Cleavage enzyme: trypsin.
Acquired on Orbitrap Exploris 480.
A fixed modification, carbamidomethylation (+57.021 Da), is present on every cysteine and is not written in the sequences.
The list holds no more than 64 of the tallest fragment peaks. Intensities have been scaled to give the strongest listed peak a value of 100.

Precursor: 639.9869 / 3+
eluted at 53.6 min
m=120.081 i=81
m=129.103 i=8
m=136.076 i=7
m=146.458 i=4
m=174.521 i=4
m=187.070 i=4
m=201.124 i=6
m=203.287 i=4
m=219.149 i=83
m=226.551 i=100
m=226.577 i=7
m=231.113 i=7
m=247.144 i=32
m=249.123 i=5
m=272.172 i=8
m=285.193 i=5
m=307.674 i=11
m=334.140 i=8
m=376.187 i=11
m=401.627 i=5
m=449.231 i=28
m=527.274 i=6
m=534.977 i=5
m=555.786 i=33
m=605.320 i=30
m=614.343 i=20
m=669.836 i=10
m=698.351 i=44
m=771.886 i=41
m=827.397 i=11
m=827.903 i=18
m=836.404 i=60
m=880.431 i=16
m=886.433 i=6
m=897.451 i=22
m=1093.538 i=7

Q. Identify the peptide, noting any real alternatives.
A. FVEFGEVGGVPADEGRPR, 0.99

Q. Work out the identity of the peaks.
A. imm. F (120.081) | internal GE (187.070) | a2 (219.149) | b2 (247.144) | y2 (272.172) | y5++ (307.674) | internal EFG (334.140) | b3 (376.187) | y8++ (449.231) | y10++ (527.274) | y11++ (555.786) | y12++ (605.320) | y13++ (669.836) | y14++ (698.351) | y15++ (771.886) | y16-H2O++ (827.397) | y16-H2O++ isotope (827.903) | y16++ (836.404) | y8-NH3 (880.431) | y8 (897.451) | y11-NH3 (1093.538)

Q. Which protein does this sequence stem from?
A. coproporphyrinogen oxidase (FOMPIDRAFT_1025739, S8FAB7, Fomitopsis schrenkii), residues 236 to 253.